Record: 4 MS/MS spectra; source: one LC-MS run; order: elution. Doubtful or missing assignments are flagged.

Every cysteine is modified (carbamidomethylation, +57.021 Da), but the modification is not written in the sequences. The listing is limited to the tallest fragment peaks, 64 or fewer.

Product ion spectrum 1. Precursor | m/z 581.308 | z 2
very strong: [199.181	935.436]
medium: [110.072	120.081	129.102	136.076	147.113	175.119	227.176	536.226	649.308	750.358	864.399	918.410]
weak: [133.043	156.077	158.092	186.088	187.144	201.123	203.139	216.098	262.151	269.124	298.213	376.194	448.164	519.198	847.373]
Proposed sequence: LIANTLCNSR
Certainty: 99%
Not ruled out: none close
Interpreted peaks: 133.043 immonium C(cam), 158.092 y1-NH3, 175.119 y1, 186.088 internal AN, 199.181 a2, 216.098 internal NT, 227.176 b2, 262.151 y2, 298.213 b3, 376.194 y3, 519.198 y4-NH3, 536.226 y4, 649.308 y5, 750.358 y6, 847.373 y7-NH3, 864.399 y7, 918.410 y8-NH3, 935.436 y8

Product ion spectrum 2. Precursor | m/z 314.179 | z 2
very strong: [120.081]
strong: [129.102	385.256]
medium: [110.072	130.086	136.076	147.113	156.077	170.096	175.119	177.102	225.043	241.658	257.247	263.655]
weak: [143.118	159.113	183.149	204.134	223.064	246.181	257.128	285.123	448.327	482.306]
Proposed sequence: no confident match

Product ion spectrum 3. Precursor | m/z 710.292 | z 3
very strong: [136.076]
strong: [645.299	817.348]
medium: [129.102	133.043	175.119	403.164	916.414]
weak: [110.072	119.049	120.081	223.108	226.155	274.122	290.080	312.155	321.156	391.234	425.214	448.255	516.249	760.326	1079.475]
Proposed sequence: LCEIGSDDCYVGDGYSYR
Certainty: 99%
Not ruled out: none close
Interpreted peaks: 133.043 immonium C(cam), 136.076 immonium Y, 175.119 y1, 274.122 b2, 290.080 internal CE, 321.156 y2-NH3, 403.164 b3, 425.214 y3, 516.249 b4, 645.299 y5, 760.326 y6, 817.348 y7, 916.414 y8, 1079.475 y9

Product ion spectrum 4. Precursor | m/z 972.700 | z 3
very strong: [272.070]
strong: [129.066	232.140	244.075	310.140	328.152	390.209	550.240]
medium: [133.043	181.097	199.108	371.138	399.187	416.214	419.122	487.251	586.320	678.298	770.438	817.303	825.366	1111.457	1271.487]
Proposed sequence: [Gln->pyro-Glu]-QCVPTEACEEVEDDCGNDFQCGTGR
Certainty: 90%
Not ruled out: none close
Interpreted peaks: 133.043 immonium C(cam), 181.097 internal PT-H2O, 199.108 internal PT, 232.140 y2, 244.075 a2, 272.070 b2, 310.140 internal PTE-H2O, 328.152 internal PTE, 371.138 b3, 390.209 y4, 399.187 internal PTEA, 419.122 internal CEE, 550.240 y5, 678.298 y6, 825.366 y7, 1111.457 y10, 1271.487 y11

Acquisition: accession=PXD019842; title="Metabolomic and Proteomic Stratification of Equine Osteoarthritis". The sample was prepared from Equus caballus. Sample conditions: material: synovial fluid; extract: ProteoMiner depleted. Peptides were produced with trypsin as the protease. Spectra from Q Exactive.